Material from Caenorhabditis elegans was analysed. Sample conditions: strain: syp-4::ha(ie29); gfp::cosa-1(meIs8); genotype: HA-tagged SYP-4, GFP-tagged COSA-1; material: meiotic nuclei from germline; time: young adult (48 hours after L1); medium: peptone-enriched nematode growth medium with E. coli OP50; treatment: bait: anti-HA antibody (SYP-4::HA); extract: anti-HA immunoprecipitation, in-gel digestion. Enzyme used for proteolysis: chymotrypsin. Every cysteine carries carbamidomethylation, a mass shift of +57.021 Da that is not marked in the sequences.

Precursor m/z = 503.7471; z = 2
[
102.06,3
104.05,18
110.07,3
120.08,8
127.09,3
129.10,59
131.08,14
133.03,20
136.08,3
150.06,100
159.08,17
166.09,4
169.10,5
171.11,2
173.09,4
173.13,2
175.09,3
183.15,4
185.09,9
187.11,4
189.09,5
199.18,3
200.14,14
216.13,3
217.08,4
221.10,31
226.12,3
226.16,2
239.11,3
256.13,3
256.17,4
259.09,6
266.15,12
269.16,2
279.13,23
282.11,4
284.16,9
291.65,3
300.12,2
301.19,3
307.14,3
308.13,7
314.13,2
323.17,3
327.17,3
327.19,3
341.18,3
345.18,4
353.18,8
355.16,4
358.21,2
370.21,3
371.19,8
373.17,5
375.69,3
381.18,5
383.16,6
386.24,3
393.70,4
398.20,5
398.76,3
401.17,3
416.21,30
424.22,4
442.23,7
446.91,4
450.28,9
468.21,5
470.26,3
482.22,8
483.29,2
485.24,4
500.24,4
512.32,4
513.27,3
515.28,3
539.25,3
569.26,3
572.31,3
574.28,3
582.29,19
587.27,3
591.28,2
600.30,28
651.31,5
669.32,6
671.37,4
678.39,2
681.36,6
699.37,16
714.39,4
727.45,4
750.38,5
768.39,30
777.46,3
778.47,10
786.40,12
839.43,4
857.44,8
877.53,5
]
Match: AKTDPSVSAM
Assignment confidence: confident, 99%
PTMs: none | Theoretical neutral mass: 1005.4801 Da | Precursor mass error: -0.4 ppm | Bond coverage: 8 of 9 | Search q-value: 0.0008 | Source protein: Short/branched chain specific acyl-CoA dehydrogenase, mitochondrial (acdh-1, H2KZG6) | Position in protein: 120-129 | Protein's organism: Caenorhabditis elegans | Neutral mass: 1005.480 Da | Cleavage: one end was not made by the enzyme
What each peak is:
150.06: y1
221.10: y2
416.21: b4
768.39: b8-H2O
600.30: b6
582.29: b6-H2O
104.05: M immonium
159.08: internal-SA
699.37: b7
131.08: internal-SA-CO
200.14: b2
786.40: b8
185.09: internal-PS
284.16: b3-NH3
857.44: b9
371.19: internal-PSVS
442.23: internal-KTDP
308.13: y3
681.36: b7-H2O
189.09: internal-TD-CO
398.20: b4-H2O
169.10: internal-SV-H2O
671.37: a7
282.11: internal-DPS-H2O
217.08: internal-TD
839.43: b9-H2O
345.18: internal-KTD
187.11: internal-SV
393.70: b8^2+
301.19: b3
327.17: internal-KTD-H2O
401.17: internal-TDPS
513.27: b5
572.31: a6
341.18: b7-H2O^2+
291.65: b6-H2O^2+
300.12: internal-DPS
591.28: y6
314.13: internal-TDP